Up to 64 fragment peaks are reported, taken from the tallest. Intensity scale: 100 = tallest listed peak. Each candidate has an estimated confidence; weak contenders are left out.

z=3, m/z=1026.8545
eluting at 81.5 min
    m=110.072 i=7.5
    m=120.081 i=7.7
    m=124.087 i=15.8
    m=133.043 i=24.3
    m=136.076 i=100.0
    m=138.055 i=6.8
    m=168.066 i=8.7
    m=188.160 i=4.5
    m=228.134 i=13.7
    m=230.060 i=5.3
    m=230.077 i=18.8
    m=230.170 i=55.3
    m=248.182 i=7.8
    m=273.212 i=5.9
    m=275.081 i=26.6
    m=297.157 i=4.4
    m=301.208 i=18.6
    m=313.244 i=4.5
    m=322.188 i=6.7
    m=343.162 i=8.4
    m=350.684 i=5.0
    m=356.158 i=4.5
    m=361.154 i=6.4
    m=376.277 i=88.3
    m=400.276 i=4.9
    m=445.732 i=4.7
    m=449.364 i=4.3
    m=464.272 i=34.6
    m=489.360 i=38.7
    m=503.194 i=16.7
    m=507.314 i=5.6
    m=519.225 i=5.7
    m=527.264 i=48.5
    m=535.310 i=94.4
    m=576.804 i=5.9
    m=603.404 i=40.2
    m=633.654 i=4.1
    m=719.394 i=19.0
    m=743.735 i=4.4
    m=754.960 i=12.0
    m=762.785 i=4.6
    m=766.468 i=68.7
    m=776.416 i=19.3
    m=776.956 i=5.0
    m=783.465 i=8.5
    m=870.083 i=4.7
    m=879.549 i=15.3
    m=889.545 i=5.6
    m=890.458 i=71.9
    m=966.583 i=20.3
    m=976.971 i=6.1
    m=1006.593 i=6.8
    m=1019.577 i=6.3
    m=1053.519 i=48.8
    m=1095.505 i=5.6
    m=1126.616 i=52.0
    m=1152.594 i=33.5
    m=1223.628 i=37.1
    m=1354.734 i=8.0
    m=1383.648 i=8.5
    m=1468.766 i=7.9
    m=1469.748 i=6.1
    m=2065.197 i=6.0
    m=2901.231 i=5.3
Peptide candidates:
- (tmt)-AYAPSGNYVAC(cam)GGLDNIC(cam)SIYNLK(tmt) (confidence 0.99)
Modifications: a TMT 6/10/11-plex tag on the N-terminus, carbamidomethylation on C11, carbamidomethylation on C18 and a TMT 6/10/11-plex tag on K24 | Molecular formula: C130[13C]8H214N32[15N]2O41S2 | Monoisotopic mass: 3077.5356 Da | Error: +2.0 ppm | Matched intensity: 80% | Cleavages seen: 18 of 23 | Precursor neutral mass: 3077.542 Da
Assigned peaks:
136.076 Y immonium
535.310 b3
376.277 y1
890.458 b7
766.468 y4
230.170 whole tag
1126.616 y7
1053.519 b8
603.404 y3
489.360 y2
1223.628 b10
464.272 b2
1152.594 b9
275.081 int(C(cam)GG)
133.043 C(cam) immonium
966.583 y6
776.416 b6
719.394 b5
230.077 int(DN)
301.208 b1
503.194 int(DNIC(cam))
879.549 y5
228.134 int(NI)
1383.648 b11
343.162 int(LDN)
1468.766 y10
361.154 int(IC(cam)S)
273.212 a1
519.225 int(PSGNY)
507.314 a3
356.158 int(PSGN)

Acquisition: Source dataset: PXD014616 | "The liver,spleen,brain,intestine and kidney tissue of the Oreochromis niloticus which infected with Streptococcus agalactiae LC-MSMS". The origin of the sample is Oreochromis niloticus niloticus. The sample: fraction: 5. Protease for the digest: trypsin. The instrument in this experiment was Q Exactive; ions were fragmented by HCD.